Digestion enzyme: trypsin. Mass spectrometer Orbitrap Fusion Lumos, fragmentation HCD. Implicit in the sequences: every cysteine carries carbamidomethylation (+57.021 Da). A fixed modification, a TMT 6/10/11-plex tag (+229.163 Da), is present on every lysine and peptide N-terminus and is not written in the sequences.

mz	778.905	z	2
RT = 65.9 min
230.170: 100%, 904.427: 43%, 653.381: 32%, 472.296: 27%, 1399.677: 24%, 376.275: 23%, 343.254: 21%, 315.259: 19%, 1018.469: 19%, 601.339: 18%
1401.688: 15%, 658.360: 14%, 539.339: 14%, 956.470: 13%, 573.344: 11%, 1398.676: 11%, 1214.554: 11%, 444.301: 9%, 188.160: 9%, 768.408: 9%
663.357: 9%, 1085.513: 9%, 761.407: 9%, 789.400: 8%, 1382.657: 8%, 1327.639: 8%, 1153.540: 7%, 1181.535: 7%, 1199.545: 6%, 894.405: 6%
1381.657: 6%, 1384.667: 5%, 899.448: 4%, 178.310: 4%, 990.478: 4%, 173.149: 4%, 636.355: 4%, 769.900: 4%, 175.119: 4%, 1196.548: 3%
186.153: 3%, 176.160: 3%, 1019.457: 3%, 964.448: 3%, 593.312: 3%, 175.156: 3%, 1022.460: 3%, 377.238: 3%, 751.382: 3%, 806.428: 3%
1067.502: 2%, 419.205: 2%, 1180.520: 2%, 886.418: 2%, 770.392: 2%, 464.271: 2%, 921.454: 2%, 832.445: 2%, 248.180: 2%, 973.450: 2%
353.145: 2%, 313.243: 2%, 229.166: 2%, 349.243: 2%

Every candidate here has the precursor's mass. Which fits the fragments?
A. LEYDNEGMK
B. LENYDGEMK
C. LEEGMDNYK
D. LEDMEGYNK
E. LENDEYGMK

C

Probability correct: 99%
Fragment ions: 230.170 [tag ion], 904.427 [b6+], 653.381 [y3+], 472.296 [b2+], 376.275 [y1+], 343.254 [b1+], 315.259 [a1+], 1018.469 [b7+], 601.339 [b3+], 658.360 [b4+], 539.339 [y2+], 956.470 [y6+], 573.344 [a3+], 1214.554 [y8+], 444.301 [a2+], 768.408 [y4+], 1085.513 [y7+], 761.407 [a5+], 789.400 [b5+], 1153.540 [a8+], 1181.535 [b8+], 899.448 [y5+], 990.478 [a7+], 636.355 [y3-NH3+], 769.900 [parent-H2O++], 1196.548 [y8-H2O+], 751.382 [y4-NH3+], 1067.502 [y7-H2O+], 886.418 [b6-H2O+], 770.392 [parent-NH3++]